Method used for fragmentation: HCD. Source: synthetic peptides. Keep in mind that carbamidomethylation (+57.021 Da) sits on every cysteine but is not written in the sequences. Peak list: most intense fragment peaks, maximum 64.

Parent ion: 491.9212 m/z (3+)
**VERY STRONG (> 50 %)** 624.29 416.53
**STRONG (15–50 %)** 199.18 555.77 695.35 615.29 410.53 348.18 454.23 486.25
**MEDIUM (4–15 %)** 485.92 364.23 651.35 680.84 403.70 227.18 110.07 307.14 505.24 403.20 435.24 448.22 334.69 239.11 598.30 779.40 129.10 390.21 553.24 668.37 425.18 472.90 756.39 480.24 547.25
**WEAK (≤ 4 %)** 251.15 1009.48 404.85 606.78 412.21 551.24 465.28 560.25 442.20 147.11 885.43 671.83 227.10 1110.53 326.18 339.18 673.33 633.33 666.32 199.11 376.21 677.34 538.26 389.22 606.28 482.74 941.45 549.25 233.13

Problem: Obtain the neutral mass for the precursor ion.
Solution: It is 1472.742 Da, since (m/z − 1.00728) × 3 gives that value.

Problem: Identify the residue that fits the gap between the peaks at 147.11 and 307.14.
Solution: The gap comes to 160.03. The residue that fits is cysteine (C) with carbamidomethylation, residue mass 160.03.

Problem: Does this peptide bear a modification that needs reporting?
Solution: The answer is no.

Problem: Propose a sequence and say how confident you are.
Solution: IIHTGEQPYKCK 99%

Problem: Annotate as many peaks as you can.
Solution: y1 at 147.11; y2 at 307.14; y3 at 435.24; y4 at 598.30; y5 at 695.35; y5²⁺ at 348.18; y6²⁺ at 412.21; y8 at 1009.48; y8²⁺ at 505.24; y9 at 1110.53; y9²⁺ at 555.77; y10²⁺ at 624.29; y10³⁺ at 416.53; y11²⁺ at 680.84; y11³⁺ at 454.23; b2 at 227.18; b3 at 364.23; b4 at 465.28; b6 at 651.35; b6²⁺ at 326.18; b7 at 779.40; b7²⁺ at 390.21; y1-H2O at 129.10; y6-NH3²⁺ at 403.70; y9-NH3²⁺ at 547.25; y10-H2O²⁺ at 615.29; y11-H2O²⁺ at 671.83; b6-H2O at 633.33; a2 at 199.18; prec-H2O³⁺ at 485.92; prec-NH3³⁺ at 486.25; HT internal at 239.11; IH internal at 251.15; PYK internal at 389.22; HTGE internal at 425.18; PYKC internal at 549.25; imm H at 110.07